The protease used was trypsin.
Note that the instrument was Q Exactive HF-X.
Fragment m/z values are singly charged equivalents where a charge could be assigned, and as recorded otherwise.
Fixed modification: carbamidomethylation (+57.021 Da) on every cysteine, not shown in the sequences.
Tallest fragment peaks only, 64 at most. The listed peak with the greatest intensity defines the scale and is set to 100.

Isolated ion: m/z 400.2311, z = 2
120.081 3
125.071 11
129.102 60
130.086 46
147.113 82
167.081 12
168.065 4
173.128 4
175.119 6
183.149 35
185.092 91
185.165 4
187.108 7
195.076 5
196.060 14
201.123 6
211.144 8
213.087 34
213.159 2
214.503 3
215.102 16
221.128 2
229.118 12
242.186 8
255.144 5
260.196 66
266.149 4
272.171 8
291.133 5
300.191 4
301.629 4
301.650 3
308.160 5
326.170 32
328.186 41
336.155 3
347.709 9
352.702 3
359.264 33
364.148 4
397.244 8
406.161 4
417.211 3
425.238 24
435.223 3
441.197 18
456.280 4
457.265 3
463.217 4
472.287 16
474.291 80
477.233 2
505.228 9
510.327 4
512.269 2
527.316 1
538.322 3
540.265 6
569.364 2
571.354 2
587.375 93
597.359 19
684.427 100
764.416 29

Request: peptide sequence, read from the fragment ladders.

The neutral mass is 798.448 Da for the 2+ precursor at m/z 400.2311.

y ladder, read from the C-terminal end, beginning with water plus a proton (19.018):
y1 147.113: +128.095 = K
y2 260.196: +113.083 = L/I
y3 359.264: +99.068 = V
y4 474.291: +115.027 = D
y5 587.375: +113.084 = L/I
y6 684.427: +97.052 = P
MH+ exceeds the last y ion by 115.03, corresponding to D

b ladder (N-terminus first), start = proton (1.007):
b2 213.087: +212.080 = a mass that would fit D + P
b3 326.170: +113.083 = L/I
b4 441.197: +115.027 = D
b5 540.265: +99.068 = V
Last b ion to whole peptide (MH+, less water): 241.18 = a mass that would fit K + L/I

The match is DPIDVLK (calculated mass 798.449 Da). The mass differences alone cannot distinguish L from I.

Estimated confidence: 0.99
Matched peaks: 129.102 -> y1-H2O | 130.086 -> y1-NH3 | 147.113 -> y1 | 183.149 -> internal-PI-CO | 185.092 -> a2 | 185.165 -> internal-VL-CO | 187.108 -> internal-DV-CO | 195.076 -> b2-H2O | 201.123 -> internal-ID-CO | 211.144 -> internal-PI | 213.087 -> b2 | 213.159 -> internal-VL | 215.102 -> internal-DV | 229.118 -> internal-ID | 242.186 -> y2-H2O | 260.196 -> y2 | 308.160 -> b3-H2O | 326.170 -> b3 | 328.186 -> internal-IDV | 359.264 -> y3 | 425.238 -> internal-PIDV | 441.197 -> b4 | 456.280 -> y4-H2O | 457.265 -> y4-NH3 | 474.291 -> y4 | 512.269 -> a5 | 538.322 -> internal-PIDVL | 540.265 -> b5 | 569.364 -> y5-H2O | 587.375 -> y5 | 684.427 -> y6